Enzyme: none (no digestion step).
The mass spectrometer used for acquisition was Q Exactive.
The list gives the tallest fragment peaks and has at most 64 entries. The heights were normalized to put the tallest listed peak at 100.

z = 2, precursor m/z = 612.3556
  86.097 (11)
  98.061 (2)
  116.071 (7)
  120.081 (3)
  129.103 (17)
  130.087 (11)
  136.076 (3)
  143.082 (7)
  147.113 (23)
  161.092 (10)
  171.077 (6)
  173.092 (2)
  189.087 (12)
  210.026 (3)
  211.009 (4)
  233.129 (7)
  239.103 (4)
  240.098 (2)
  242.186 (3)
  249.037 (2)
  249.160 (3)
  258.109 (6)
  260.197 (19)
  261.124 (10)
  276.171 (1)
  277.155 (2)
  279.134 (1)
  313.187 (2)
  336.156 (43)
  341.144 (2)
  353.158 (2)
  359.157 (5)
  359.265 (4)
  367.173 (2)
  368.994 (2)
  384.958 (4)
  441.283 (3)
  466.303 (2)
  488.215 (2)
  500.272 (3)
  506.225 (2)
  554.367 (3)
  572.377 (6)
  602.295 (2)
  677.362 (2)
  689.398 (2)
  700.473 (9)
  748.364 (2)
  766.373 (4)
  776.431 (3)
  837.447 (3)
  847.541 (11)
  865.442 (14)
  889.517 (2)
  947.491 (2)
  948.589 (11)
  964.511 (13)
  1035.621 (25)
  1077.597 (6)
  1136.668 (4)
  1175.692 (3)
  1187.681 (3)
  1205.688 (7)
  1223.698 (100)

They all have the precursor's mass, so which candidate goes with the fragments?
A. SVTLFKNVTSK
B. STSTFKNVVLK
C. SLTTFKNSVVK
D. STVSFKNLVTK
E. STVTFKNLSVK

STSTFKNVVLK (B). Looking at matched b and y ions, we get 4 for A, 14 for B, 3 for C, 5 for D and 5 for E.

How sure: almost certain
Annotated peaks: prec 1223.698 | internal-STF 336.156 | y(9) 1035.621 | y(1) 147.113 | y(2) 260.197 | y(1)-H2O 129.103 | b(8) 865.442 | b(9) 964.511 | b(2) 189.087 | y(7) 847.541 | immonium L/I 86.097 | y(1)-NH3 130.087 | y(8) 948.589 | a(2) 161.092 | y(6) 700.473 | b(2)-H2O 171.077 | y(5) 572.377 | b(3)-H2O 258.109 | b(10) 1077.597 | b(4)-H2O 359.157 | b(7) 766.373 | y(3) 359.265 | y(10) 1136.668 | y(2)-H2O 242.186 | internal-KNVV 441.283 | a(8) 837.447 | immonium F 120.081 | b(5)-H2O 506.225 | internal-NVV 313.187 | b(9)-NH3 947.491 | b(7)-H2O 748.364 | internal-FK 276.171